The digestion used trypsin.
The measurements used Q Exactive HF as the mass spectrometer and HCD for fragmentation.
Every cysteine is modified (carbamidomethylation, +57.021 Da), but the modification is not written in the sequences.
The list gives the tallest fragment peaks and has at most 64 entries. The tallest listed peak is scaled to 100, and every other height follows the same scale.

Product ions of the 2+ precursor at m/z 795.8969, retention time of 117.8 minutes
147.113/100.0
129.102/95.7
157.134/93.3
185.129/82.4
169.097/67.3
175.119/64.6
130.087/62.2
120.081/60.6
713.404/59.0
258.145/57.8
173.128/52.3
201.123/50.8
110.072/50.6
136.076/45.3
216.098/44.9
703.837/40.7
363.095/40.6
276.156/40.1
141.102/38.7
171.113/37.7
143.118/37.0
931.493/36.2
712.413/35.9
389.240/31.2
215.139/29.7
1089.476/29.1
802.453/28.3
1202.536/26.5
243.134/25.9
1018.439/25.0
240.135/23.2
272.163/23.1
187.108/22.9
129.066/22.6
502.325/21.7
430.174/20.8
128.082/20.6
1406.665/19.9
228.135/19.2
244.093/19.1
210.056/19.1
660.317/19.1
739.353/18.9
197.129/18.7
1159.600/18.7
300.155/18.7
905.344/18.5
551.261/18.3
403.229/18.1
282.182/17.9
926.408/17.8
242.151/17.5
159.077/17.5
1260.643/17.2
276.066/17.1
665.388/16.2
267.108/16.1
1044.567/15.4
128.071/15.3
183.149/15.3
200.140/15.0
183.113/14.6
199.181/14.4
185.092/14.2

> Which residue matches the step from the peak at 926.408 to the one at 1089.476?
With a residue mass of 163.063, tyrosine (Y) matches the gap of 163.068.

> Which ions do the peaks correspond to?
* 110.072 = immonium H
* 129.102 = y1-H2O
* 130.087 = y1-NH3
* 136.076 = immonium Y
* 147.113 = y1
* 157.134 = a2
* 159.077 = AS internal
* 185.129 = b2
* 215.139 = IE-CO internal
* 243.134 = IE internal
* 258.145 = y2-H2O
* 267.108 = EH internal
* 272.163 = b3
* 276.066 = CD internal
* 276.156 = y2
* 363.095 = SCD internal
* 389.240 = y3
* 430.174 = EHY internal
* 502.325 = y4
* 660.317 = y10++
* 665.388 = y5
* 703.837 = y11++
* 739.353 = y12++
* 802.453 = y6
* 926.408 = b8
* 931.493 = y7
* 1044.567 = y8
* 1089.476 = b9
* 1159.600 = y9
* 1202.536 = b10
* 1406.665 = y11

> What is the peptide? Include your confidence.
LASCDIEHYLLEK
Estimated confidence: confident
Other contenders: nothing close

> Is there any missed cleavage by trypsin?
It has none.

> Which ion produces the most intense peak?
Peak at m/z 147.113, assigned y1: the last residue (K), charge 1+.